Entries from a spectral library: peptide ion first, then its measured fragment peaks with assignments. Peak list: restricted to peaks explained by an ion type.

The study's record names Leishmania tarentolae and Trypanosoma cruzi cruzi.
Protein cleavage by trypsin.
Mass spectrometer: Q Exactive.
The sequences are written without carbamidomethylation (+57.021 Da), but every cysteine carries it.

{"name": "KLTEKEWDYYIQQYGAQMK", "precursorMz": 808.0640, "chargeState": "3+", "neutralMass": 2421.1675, "msms": [[242.149,327,"internal-IQ"],[242.187,227,"b2"],[257.126,161,"internal-QQ"],[278.153,389,"y2"],[389.184,200,"y3-NH3"],[406.211,287,"y3"],[477.248,211,"y4"],[534.272,919,"y5"],[697.336,999,"y6"],[825.394,645,"y7"],[936.427,992,"y8-NH3"],[953.451,880,"y8"],[1030.516,282,"b8"],[1066.535,579,"y9"],[1193.573,374,"b9"],[1229.599,201,"y10"],[1356.650,713,"b10"],[1469.733,193,"b11"],[1470.737,301,"b11 isotope"]]}
How sure: 99%

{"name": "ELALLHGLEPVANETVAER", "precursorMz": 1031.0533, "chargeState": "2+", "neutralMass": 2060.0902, "msms": [[175.119,269,"y1"],[195.088,95,"internal-HG"],[215.138,101,"a2"],[243.133,196,"b2"],[251.151,97,"internal-LH"],[296.160,62,"b3-H2O"],[308.172,78,"internal-LHG"],[314.171,559,"b3"],[399.261,101,"a4"],[409.244,98,"b4-H2O"],[427.254,484,"b4"],[437.215,181,"internal-HGLE"],[540.338,191,"b5"],[575.317,121,"y5"],[649.406,157,"a6"],[677.398,318,"b6"],[734.423,173,"b7"],[761.384,161,"y14^2+"],[819.513,72,"a8"],[847.503,166,"b8"],[889.437,109,"y8"],[976.548,338,"b9"],[1022.047,95,"precursor-H2O^2+"],[1085.559,915,"y10"],[1196.586,81,"y11-H2O"],[1214.597,382,"y11"],[1327.696,188,"y12"],[1384.714,999,"y13"],[1521.763,576,"y14"],[1634.842,131,"y15"]]}
How sure: 99%

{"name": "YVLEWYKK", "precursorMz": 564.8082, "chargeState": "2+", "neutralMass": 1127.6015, "msms": [[84.045,18,"Imm-E-H2O"],[84.081,87,"Imm-K-NH3"],[86.097,202,"Imm-L/I"],[102.055,13,"Imm-E"],[129.102,215,"y1-H2O"],[130.087,38,"y1-NH3"],[136.076,999,"Imm-Y"],[147.113,78,"y1"],[159.092,102,"Imm-W"],[185.165,29,"internal-VL-CO"],[213.159,18,"internal-VL"],[235.144,767,"a2"],[243.134,64,"internal-LE"],[263.139,236,"b2"],[275.208,90,"y2"],[292.166,54,"internal-YK"],[322.157,35,"internal-WY-CO"],[350.149,31,"internal-WY"],[376.223,27,"b3"],[429.214,58,"internal-LEW"],[438.272,45,"y3"],[624.357,88,"y4"],[753.391,72,"y5"],[866.476,314,"y6"],[965.538,48,"y7"]]}
How sure: 99%